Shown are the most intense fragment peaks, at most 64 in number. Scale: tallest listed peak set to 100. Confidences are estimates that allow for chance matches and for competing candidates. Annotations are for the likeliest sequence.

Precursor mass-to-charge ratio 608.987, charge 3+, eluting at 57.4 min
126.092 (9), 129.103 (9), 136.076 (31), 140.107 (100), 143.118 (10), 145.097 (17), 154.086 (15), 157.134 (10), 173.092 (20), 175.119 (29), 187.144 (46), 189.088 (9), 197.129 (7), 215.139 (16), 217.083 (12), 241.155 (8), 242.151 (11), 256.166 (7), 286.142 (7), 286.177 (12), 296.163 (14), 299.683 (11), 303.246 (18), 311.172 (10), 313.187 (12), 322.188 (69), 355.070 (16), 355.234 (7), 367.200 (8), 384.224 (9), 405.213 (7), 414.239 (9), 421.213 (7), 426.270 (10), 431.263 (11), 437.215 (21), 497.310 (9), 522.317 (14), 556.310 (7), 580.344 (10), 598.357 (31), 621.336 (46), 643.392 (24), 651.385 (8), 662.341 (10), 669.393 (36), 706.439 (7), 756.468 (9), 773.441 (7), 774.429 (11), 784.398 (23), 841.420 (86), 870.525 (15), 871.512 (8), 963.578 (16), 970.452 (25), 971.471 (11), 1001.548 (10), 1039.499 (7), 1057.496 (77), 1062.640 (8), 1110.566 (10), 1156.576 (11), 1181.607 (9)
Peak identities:
y(6)+	841.420
y(8)+	1057.496
y(2)+	322.188
y(4)+	621.336
b(6)+	669.393
imm(Y)	136.076
b(5)+	598.357
y(1)+	175.119
y(5)+	784.398
y(3)+	437.215
b(2)+	173.092
a(2)+	145.097
internal SE	217.083
b(3)+	286.177
internal QK(prop)	313.187
b(5)++	299.683
internal IQ	242.151
y(4)++	311.172
b(5)-H2O+	580.344
internal IQK(prop)	426.270
b(4)+	414.239
internal QK(prop)A	384.224
internal AIQK(prop)	497.310
internal SE-CO	189.088
b(6)-H2O+	651.385
internal K(prop)AV	355.234
internal GYK(prop)	405.213
y(6)++	421.213
internal K(prop)A	256.166
Best hit: TAIQK(prop)AVSEGYK(prop)DFR
Assignment confidence: probable
Mods: propionylation on K5 and propionylation on K12 | Elemental formula: C82H129N21O26 | Monoisotopic mass: 1823.9418 Da | Intensity explained: 56% | Bonds covered: 12 of 14 | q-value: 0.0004 | Protein's organism: Homo sapiens | Measured neutral mass: 1823.939 Da | Order not fixed by the main ion series: T1-A2, S8-E9

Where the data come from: Taxon: Homo sapiens. The enzyme used for digestion was trypsin. Fragmentation was carried out by HCD, with Q Exactive HF as the instrument.